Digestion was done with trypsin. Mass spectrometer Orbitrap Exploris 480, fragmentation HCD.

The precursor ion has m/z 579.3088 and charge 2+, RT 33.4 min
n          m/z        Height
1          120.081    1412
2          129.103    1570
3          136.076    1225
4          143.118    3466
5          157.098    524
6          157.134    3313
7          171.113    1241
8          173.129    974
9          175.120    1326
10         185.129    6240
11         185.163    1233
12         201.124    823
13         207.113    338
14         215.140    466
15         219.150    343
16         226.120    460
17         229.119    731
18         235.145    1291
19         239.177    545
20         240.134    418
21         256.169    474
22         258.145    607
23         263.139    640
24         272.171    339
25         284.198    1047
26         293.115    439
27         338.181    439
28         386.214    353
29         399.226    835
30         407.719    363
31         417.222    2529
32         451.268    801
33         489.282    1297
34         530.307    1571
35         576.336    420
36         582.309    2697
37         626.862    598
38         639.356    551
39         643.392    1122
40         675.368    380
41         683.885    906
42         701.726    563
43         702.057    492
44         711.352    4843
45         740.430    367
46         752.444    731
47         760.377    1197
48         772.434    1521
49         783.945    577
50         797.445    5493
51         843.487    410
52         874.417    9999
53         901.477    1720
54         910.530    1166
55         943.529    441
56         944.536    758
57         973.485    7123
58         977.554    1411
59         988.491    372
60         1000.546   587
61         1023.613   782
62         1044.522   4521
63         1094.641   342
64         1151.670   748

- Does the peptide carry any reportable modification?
  No modifications to list.

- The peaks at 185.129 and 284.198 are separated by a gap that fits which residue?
  The match is valine (V): gap 99.069, residue mass 99.068.

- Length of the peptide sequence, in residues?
  Residue count: 9.

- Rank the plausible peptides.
  IAVYEMLYR, 0.99

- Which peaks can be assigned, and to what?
  136.076 immonium Y
143.118 AV-CO internal
157.134 a2+
171.113 AV internal
175.120 y1+
185.129 b2+
235.145 VY-CO internal
263.139 VY internal
284.198 b3+
293.115 YE internal
338.181 y2+
451.268 y3+
582.309 y4+
711.352 y5+
874.417 y6+
973.485 y7+
1044.522 y8+
Likely interfering peptide: GVVEELLGQGR/2 at m/z 578.82, with b2+ 157.098, b3+ 256.169, y4+ 417.222, y5+ 530.307, y6+ 643.392, y7+ 772.434, b8+ 797.445, y8+ 901.477, y9+ 1000.546